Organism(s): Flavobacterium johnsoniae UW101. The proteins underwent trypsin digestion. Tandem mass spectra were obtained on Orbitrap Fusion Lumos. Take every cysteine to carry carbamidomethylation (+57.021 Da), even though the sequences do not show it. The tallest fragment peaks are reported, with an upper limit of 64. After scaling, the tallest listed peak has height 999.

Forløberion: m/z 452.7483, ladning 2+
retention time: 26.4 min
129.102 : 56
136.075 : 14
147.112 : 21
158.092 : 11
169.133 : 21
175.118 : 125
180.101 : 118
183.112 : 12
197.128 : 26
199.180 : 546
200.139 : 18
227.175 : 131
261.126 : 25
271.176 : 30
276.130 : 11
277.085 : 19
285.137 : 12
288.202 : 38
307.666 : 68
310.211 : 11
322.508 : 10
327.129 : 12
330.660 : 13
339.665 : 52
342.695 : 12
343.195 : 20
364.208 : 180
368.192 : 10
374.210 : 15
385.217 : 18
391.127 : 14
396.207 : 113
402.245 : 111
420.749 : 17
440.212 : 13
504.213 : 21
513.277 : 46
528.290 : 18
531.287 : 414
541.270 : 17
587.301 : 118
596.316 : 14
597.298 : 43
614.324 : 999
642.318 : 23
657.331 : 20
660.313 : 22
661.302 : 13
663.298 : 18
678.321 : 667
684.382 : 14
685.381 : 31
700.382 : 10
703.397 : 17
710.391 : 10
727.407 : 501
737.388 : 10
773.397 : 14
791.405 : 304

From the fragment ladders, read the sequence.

For the precursor at m/z 452.7483 in charge state 2+, the neutral mass is 903.482 Da.

y series, C-terminal residue first, counted from water plus a proton (19.018):
y1 175.118: +156.100 = R
y2 288.202: +113.084 = L/I
y3 402.245: +114.043 = N
y4 531.287: +129.042 = E
y5 678.321: +147.034 = M(+15.99)
y6 791.405: +113.084 = L/I
Remaining mass between the last y ion and MH+: 113.08 = L/I

b fragments, read from the N-terminus, starting with one proton (1.007):
b2 227.175: +226.168 = perhaps L/I + L/I
b3 374.210: +147.035 = M(+15.99)

Match = ILM[+15.9949]ENIR, mass (calc.) = 903.485 Da. Note that the steps do not separate L from I.

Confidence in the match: almost certain, 99%
Peak assignments:
158.092 y1-NH3
175.118 y1
199.180 a2
227.175 b2
261.126 internal LM[+15.9949]
271.176 y2-NH3
277.085 internal M[+15.9949]E
288.202 y2
307.666 y5-CH4SO++
310.211 b3-CH4SO
330.660 y5-H2O++
339.665 y5++
364.208 y6-CH4SO++
374.210 b3
385.217 y3-NH3
391.127 internal M[+15.9949]EN
396.207 y6++
402.245 y3
420.749 precursor-CH4SO++
504.213 internal LM[+15.9949]EN
513.277 y4-H2O
531.287 y4
614.324 y5-CH4SO
660.313 y5-H2O
661.302 y5-NH3
678.321 y5
727.407 y6-CH4SO
773.397 y6-H2O
791.405 y6